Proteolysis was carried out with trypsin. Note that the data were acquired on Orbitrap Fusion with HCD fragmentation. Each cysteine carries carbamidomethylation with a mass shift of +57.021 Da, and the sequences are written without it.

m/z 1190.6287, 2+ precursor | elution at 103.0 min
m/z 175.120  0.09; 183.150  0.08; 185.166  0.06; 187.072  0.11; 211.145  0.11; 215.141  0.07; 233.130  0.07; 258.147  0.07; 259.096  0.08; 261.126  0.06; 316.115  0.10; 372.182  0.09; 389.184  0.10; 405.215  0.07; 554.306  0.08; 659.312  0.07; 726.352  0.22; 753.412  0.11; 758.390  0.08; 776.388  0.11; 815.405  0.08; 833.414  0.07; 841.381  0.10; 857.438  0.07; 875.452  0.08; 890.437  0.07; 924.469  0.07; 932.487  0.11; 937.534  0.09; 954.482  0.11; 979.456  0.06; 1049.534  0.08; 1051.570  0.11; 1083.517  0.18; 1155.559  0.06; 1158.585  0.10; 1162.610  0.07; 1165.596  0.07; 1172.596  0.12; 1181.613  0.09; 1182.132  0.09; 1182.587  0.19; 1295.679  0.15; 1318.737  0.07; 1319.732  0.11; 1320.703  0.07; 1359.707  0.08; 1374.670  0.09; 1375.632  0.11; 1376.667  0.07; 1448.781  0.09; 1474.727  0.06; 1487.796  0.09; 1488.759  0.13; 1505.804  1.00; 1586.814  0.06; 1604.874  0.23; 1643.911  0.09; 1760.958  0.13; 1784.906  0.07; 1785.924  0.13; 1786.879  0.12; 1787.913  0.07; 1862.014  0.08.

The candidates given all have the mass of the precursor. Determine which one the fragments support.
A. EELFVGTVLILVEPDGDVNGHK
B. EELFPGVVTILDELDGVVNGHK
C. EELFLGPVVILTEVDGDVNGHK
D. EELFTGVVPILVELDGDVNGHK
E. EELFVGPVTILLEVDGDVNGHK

Answer: D
A count of matched b and y ions gives 11 for A, 6 for B, 6 for C, 16 for D and 8 for E.

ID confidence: 0.99
Peak assignments:
  554.306 y5
  726.352 y7
  841.381 y8
  954.482 y9
  1083.517 y10
  1182.587 y11
  1295.679 y12
  1505.804 y14
  753.412 y14 2+
  1604.874 y15
  1760.958 y17
  1862.014 y18
  259.096 b2
  372.182 b3
  776.388 b7
  875.452 b8
  1487.796 y14-H2O
  1488.759 y14-NH3
  659.312 b6-H2O
  758.390 b7-H2O
  857.438 b8-H2O
  1181.613 p-H2O 2+
  1182.132 p-NH3 2+
  183.150 internal-PI-CO
  211.145 internal-PI
  258.147 internal-TGV
  405.215 internal-FTGV